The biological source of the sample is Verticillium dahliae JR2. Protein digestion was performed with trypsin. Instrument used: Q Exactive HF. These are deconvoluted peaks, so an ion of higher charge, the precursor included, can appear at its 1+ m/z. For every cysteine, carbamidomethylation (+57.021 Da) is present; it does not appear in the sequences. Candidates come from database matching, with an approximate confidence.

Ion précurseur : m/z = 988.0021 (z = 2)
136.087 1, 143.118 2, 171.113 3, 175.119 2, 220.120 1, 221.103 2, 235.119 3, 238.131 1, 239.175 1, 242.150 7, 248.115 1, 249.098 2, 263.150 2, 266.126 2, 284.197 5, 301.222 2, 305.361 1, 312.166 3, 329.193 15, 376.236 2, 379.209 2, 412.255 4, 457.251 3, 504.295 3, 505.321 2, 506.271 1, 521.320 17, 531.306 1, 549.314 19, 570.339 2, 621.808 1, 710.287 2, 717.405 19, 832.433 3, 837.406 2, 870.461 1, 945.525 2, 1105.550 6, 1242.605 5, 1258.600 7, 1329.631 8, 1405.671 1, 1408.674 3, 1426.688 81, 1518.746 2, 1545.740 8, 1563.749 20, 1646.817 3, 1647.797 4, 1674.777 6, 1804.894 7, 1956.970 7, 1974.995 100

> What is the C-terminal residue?
The residue is arginine (R).

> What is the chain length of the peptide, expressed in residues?
Residue count: 17.

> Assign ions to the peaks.
ion	m/z
y1 +R	175.12
y3 +PG	329.19
y4 +Q	457.25
y5 +L	570.34
y6 +F	717.41
y7 +D	832.43
y8 +L	945.53
y9 +C	1105.55
y10 +H	1242.61
y10++	621.81
y11 +S	1329.63
y12 +P	1426.69
y13 +H	1563.75
y15 +IQ	1804.89
b2 +AV	171.11
b3 +I	284.20
b4 +Q	412.26
b5 +H	549.31
b8 +PSH	870.46
b11 +CLD	1258.60
b12 +F	1405.67
b13 +L	1518.75
b14 +Q	1646.82
y3-NH3	312.17
y12-H2O	1408.67
y13-H2O	1545.74
y14-NH3	1674.78
y14-H2O++	837.41
b5-H2O	531.31
a2	143.12
a5	521.32
prec	1975.00
internal HP	235.12
internal QH-CO	238.13
internal IQ	242.15
internal QH	266.13
internal IQH	379.21

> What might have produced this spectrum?
* AVIQHPSHCLDFLQPGR - 99%